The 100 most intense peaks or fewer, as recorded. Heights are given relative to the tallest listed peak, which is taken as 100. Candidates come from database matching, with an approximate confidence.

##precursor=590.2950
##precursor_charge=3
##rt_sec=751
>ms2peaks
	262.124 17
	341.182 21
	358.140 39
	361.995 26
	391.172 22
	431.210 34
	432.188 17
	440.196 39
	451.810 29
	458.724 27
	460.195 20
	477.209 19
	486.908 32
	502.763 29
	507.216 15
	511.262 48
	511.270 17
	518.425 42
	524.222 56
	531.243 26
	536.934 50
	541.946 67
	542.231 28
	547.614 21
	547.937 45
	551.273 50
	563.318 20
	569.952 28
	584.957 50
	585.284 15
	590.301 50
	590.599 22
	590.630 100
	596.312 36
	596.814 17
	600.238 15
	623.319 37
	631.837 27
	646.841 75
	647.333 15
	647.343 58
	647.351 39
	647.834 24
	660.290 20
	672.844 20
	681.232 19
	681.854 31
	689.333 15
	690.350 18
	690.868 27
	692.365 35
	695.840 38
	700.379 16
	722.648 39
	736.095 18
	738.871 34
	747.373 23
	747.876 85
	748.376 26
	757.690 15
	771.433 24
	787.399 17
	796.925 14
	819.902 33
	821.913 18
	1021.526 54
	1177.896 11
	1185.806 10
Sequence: AGFNSTGLPHSHSTTRV (very strong)
Precursor mass error: -1.2 ppm | Share of listed intensity explained: 22%
Identified fragments:
646.841 → y12(2+)
647.343 → y12(2+) 13C
1021.526 → y9
511.262 → y9(2+)
596.312 → y11(2+)
738.871 → y14-NH3(2+)
681.854 → y13-NH3(2+)
747.373 → y14(2+)
563.318 → y5
477.209 → b5
690.350 → y13(2+)
596.814 → y11(2+) 13C
787.399 → y7
700.379 → y6

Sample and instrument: The sample was obtained from Mus musculus. Recorded for this sample: material: hippocampus; extract: endogenous peptide extract. No protease was added before measurement. Acquired on timsTOF HT.